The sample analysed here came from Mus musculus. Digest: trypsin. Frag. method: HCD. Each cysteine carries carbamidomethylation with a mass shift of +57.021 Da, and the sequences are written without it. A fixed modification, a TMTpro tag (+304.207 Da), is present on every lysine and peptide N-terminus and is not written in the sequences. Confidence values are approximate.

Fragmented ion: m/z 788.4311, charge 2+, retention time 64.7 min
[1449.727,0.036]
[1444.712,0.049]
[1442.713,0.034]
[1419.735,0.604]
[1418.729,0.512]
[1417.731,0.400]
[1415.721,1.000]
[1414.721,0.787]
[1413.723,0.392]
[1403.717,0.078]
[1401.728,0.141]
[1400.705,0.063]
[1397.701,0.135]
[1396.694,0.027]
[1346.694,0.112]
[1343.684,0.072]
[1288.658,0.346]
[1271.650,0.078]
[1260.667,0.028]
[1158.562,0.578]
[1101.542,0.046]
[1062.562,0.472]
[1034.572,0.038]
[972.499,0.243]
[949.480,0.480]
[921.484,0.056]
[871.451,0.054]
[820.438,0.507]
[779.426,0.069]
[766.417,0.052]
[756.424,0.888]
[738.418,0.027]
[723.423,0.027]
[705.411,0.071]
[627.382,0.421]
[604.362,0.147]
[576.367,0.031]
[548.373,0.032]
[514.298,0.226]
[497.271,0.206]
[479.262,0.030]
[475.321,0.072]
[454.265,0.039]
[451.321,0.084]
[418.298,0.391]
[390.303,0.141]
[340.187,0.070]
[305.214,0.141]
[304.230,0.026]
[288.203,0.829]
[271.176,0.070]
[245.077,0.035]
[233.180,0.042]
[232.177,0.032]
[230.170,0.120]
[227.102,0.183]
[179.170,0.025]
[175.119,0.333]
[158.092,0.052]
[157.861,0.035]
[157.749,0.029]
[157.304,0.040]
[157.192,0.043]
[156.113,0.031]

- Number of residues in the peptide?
  It contains 11 residues.

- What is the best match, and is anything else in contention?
  IGETDELPEIR
ID confidence: almost certain

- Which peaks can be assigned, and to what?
  175.12: y1
288.20: y2
514.30: y4
627.38: y5
756.42: y6
871.45: y7
972.50: y8
1101.54: y9
1158.56: y10
418.30: b1
475.32: b2
604.36: b3
705.41: b4
820.44: b5
949.48: b6
1062.56: b7
1288.66: b9
158.09: y1-17
271.18: y2-17
497.27: y4-17
738.42: y6-18
390.30: a1
576.37: a3
921.48: a6
1034.57: a7
1260.67: a9
779.43: prec-18^2+
227.10: internal PE
245.08: internal DE
340.19: internal ELP
305.21: tag ion